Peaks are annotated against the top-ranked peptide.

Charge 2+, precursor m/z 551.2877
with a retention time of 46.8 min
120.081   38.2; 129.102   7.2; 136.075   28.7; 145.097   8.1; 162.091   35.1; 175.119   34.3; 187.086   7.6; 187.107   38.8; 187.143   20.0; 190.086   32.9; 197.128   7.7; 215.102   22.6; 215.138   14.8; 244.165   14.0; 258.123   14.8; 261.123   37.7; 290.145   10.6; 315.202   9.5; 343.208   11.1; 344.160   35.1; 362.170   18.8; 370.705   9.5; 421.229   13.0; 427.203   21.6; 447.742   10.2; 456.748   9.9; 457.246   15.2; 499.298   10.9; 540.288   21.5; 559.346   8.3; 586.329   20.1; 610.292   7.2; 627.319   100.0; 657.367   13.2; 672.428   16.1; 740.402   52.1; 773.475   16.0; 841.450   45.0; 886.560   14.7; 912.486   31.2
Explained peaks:
175.119  y1 +R
290.145  y2 +D
427.203  y3 +H
540.288  y4 +L
627.319  y5 +S
740.402  y6 +L
370.705  y6++
841.450  y7 +T
421.229  y7++
912.486  y8 +A
456.748  y8++
190.086  b1 +[+42.0106]-F
261.123  b2 +A
362.170  b3 +T
610.292  y5-NH3
447.742  y8-H2O++
344.160  b3-H2O
457.246  b4-H2O
162.091  a1
187.143  TL-CO internal
197.128  TL-H2O internal
215.138  TL internal
120.081  imm(F)
Leading candidate: [+42.0106]-FATLSLHDR
Confidence: 99%
Calculated monoisotopic mass: 1100.5615 Da | Precursor error: -0.6 ppm | Intensity explained: 70% | Protein match: WD repeat-containing protein 20 (WDR20, Q8TBZ3) | Position in protein: 461-469 | Protein's organism: Homo sapiens | Residues the ladder does not order: none

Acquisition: Taxon: Homo sapiens. Proteolysis was carried out with trypsin. For these spectra the fragmentation method was HCD.